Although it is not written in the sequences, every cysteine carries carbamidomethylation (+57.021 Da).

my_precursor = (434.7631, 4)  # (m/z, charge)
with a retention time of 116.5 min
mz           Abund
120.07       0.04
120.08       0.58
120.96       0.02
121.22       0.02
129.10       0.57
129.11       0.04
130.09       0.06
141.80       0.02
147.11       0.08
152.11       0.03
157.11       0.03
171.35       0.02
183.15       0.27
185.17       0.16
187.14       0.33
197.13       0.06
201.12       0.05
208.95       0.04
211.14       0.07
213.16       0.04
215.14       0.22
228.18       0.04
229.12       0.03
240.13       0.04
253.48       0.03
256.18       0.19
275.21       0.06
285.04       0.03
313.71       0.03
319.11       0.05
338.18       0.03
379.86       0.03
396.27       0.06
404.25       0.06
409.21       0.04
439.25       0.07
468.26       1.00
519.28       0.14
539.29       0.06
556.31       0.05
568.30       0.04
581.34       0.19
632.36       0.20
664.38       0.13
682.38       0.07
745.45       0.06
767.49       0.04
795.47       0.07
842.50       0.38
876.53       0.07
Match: RVPDLTLVPLLDEKK
How sure: very strong
PTMs: none
Monoisotopic mass: 1735.0244 Da
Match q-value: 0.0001
Source protein: ATP-dependent zinc metalloprotease FtsH (ftsH, P71408)
Protein's organism: Helicobacter pylori
Residues the ladder does not order: R1-V2, P3-D4, T6-L7
Fragment annotation:
b(4): 468.26
b(2)-NH3^2: 120.08
y(1)-H2O: 129.10
y(7): 842.50
LT-CO internal: 187.14
PL-CO internal: 183.15
LT internal: 215.14
y(5): 632.36
b(2): 256.18
b(5): 581.34
LV-CO internal: 185.17
y(4): 519.28
b(6)-H2O: 664.38
y(1): 147.11
PLLD internal: 439.25
b(8)-H2O: 876.53
PL internal: 211.14
b(7): 795.47
y(6): 745.45
VP internal: 197.13
y(1)-NH3: 130.09
y(3): 404.25
y(2): 275.21
DL-CO internal: 201.12
LV internal: 213.16
a(1): 129.11
PLLDE internal: 568.30
a(2): 228.18
DL internal: 229.12

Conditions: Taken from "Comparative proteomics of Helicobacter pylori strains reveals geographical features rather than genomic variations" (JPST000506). Sample details: organism: Helicobacter pylori. Proteins were proteolysed with trypsin.